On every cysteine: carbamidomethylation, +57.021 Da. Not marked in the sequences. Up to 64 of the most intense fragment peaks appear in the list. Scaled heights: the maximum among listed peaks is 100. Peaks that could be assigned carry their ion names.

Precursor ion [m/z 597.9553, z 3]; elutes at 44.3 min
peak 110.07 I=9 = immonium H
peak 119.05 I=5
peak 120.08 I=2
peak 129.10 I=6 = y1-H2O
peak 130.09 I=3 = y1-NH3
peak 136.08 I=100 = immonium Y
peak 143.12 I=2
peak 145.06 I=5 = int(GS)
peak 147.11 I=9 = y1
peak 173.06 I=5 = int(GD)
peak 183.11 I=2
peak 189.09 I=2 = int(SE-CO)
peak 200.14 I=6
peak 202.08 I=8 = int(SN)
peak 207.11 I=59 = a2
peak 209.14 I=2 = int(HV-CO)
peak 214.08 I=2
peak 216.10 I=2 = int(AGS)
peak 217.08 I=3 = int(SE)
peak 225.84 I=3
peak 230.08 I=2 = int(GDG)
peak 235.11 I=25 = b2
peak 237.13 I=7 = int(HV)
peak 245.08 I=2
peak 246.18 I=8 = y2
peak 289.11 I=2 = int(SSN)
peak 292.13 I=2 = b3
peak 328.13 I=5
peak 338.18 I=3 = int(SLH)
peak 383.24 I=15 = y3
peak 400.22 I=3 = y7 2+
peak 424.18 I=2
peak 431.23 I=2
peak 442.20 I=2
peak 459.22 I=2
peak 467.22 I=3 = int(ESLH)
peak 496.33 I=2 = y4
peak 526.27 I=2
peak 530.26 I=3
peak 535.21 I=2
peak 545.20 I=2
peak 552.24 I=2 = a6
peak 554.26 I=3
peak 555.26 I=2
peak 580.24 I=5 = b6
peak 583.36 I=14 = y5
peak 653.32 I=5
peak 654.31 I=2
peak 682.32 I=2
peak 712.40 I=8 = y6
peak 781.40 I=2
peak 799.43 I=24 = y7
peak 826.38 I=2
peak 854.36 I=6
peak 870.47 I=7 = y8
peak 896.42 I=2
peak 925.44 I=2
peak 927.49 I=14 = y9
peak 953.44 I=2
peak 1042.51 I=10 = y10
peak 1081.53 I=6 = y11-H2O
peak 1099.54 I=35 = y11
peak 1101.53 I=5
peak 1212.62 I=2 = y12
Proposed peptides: {"YAGSSNLGDGASESLHVK": "99%"}
Chemical formula: C75H118N22O29; Error: +0.3 ppm; Matched intensity: 84%; Backbone bonds with an ion: 14 of 17; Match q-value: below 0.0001; Protein: Fructose-bisphosphate aldolase (A0A3Q7ILY0); Species: Solanum lycopersicum; Observed mass: 1790.844 Da; Residues the ladder does not order: Y1-A2, S4-N6

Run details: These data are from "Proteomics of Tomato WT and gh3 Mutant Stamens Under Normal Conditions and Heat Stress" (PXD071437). The sample originates from Solanum lycopersicum. Sample details: strain: Micro-Tom; material: stamens from 10 mm floral buds. Protease: trypsin. The peptides were measured on Q Exactive.